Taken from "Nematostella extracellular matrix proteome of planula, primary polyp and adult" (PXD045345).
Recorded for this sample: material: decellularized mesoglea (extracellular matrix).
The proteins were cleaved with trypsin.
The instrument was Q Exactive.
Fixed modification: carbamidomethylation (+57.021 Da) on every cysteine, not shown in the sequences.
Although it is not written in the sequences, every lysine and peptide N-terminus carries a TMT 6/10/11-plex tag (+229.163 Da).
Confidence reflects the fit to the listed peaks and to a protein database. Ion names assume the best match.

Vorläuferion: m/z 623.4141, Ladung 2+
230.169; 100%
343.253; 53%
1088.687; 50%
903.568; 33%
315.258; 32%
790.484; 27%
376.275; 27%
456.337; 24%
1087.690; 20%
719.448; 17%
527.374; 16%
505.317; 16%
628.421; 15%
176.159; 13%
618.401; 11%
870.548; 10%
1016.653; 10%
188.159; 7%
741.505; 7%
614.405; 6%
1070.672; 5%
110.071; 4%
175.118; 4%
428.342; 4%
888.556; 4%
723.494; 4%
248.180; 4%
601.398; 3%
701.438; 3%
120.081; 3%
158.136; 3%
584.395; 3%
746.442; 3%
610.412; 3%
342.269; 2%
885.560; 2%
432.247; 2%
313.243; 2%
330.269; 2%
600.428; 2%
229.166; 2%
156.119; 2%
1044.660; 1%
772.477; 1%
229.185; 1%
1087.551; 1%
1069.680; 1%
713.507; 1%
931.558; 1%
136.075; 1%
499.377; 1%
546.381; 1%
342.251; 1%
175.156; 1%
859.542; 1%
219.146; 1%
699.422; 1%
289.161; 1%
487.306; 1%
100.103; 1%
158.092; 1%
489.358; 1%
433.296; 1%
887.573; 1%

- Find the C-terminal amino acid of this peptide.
  That is lysine (K).

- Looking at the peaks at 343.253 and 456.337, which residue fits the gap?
  The difference is 113.084, which corresponds to leucine or isoleucine (L/I), residue mass 113.084.

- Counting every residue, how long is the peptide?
  7 residues long.

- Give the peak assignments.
  y1+: 376.28
y2+: 505.32
y3+: 618.40
y4+: 719.45
y5+: 790.48
y6+: 903.57
b1+: 343.25
b2+: 456.34
b3+: 527.37
b4+: 628.42
b5+: 741.51
b6+: 870.55
y2-H2O+: 487.31
y4-H2O+: 701.44
y5-H2O+: 772.48
y6-H2O+: 885.56
b4-H2O+: 610.41
b5-H2O+: 723.49
a1+: 315.26
a2+: 428.34
a3+: 499.38
a4+: 600.43
a5+: 713.51
precursor-H2O++: 614.41
tag ion: 230.17

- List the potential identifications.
  IIATLEK
Reliability: 99%

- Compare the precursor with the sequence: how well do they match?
  Calculation gives m/z 623.4128, hence an error of +2.1 ppm.

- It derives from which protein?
  Dynein heavy chain, cytoplasmic (NEMVEDRAFT_v1g241316, A7RXA1), residues 3766 to 3772; the same sequence is also encoded elsewhere (other genes: 1).

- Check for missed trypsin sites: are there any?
  No.